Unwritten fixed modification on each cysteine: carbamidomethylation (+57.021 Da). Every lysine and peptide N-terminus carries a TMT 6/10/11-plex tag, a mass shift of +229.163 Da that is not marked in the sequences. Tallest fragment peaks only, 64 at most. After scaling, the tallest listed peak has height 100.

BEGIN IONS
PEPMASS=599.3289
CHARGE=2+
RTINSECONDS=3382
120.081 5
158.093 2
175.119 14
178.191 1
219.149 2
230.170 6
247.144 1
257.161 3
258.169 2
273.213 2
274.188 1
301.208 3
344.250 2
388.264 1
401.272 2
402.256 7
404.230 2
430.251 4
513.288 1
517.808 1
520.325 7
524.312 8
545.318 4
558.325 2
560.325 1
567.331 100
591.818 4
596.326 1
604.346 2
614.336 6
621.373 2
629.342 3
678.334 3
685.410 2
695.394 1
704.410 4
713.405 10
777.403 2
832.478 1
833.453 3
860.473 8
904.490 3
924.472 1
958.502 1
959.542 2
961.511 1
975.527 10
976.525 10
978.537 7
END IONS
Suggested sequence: AEM(ox)TVFVR (prob. 0.99)
Formula: C50[13C]4H89N12[15N]O15S | Calculated monoisotopic mass: 1196.6426 Da | Error: +0.5 ppm | From protein: Heme-binding protein 2 (HEBP2, Q9Y5Z4) | Protein positions: 133-140 | Neutral mass: 1196.643 Da | Order taken from the database: none
Ions assigned:
m/z 175.119: y1
m/z 274.188: y2
m/z 520.325: y4
m/z 621.373: y5
m/z 301.208: b1
m/z 430.251: b2
m/z 678.334: b4
m/z 777.403: b5
m/z 924.472: b6
m/z 158.093: y1-NH3
m/z 257.161: y2-NH3
m/z 404.230: y3-NH3
m/z 604.346: y5-NH3
m/z 704.410: y6-CH4SO
m/z 833.453: y7-CH4SO
m/z 513.288: b3-CH4SO
m/z 614.336: b4-CH4SO
m/z 713.405: b5-CH4SO
m/z 860.473: b6-CH4SO
m/z 959.542: b7-CH4SO
m/z 273.213: a1
m/z 402.256: a2
m/z 567.331: parent-CH4SO++
m/z 120.081: imm. F
m/z 230.170: intact tag

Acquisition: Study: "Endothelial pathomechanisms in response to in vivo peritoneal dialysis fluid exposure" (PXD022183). The sample was prepared from Homo sapiens. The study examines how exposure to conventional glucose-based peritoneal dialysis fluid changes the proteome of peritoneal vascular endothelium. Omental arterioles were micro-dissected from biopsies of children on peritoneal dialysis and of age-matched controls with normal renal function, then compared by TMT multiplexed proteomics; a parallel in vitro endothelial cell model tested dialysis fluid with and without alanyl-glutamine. The protease used was trypsin. Instrument and fragmentation method: Q Exactive, HCD.